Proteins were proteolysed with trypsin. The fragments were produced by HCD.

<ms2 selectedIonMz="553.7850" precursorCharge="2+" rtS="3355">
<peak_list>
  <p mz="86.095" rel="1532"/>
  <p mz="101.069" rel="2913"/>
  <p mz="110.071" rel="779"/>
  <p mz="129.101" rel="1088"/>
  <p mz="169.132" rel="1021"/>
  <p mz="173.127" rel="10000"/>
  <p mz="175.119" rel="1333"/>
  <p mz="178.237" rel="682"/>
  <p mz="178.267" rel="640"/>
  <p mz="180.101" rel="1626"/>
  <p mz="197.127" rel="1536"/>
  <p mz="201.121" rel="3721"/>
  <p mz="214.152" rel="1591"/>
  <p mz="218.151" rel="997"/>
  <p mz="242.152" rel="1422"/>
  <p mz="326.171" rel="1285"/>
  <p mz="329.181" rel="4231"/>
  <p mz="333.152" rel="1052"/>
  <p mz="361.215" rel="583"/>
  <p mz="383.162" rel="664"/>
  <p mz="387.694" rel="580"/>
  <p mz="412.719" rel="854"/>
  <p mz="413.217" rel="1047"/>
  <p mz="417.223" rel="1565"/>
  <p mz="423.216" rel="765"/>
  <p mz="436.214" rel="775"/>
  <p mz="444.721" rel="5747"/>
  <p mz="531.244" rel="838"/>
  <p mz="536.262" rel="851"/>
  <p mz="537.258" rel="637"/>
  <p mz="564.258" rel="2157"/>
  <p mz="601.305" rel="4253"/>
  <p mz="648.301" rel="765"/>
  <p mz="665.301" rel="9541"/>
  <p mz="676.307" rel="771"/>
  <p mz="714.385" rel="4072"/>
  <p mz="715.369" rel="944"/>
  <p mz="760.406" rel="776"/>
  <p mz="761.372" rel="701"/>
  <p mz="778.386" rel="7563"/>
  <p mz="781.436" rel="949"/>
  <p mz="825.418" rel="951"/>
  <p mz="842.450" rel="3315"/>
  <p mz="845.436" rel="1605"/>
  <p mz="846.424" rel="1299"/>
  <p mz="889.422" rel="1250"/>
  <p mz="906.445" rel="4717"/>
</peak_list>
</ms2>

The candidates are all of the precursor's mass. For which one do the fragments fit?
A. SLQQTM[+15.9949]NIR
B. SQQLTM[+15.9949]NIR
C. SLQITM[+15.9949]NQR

C, peptide SLQITM[+15.9949]NQR.

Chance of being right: 0.99
Peak annotations: 175.119 y1+ +R; 417.223 y3+ +NQ; 564.258 y4+ +M[+15.9949]; 665.301 y5+ +T; 333.152 y5++; 778.386 y6+ +I; 906.445 y7+ +Q; 201.121 b2+ +SL; 329.181 b3+ +Q; 601.305 y5-CH4SO+; 714.385 y6-CH4SO+; 761.372 y6-NH3+; 842.450 y7-CH4SO+; 889.422 y7-NH3+; 444.721 y7-H2O++; 173.127 a2+; 214.152 internal LQ-CO; 242.152 internal LQ; 86.095 immonium L/I; 101.069 immonium Q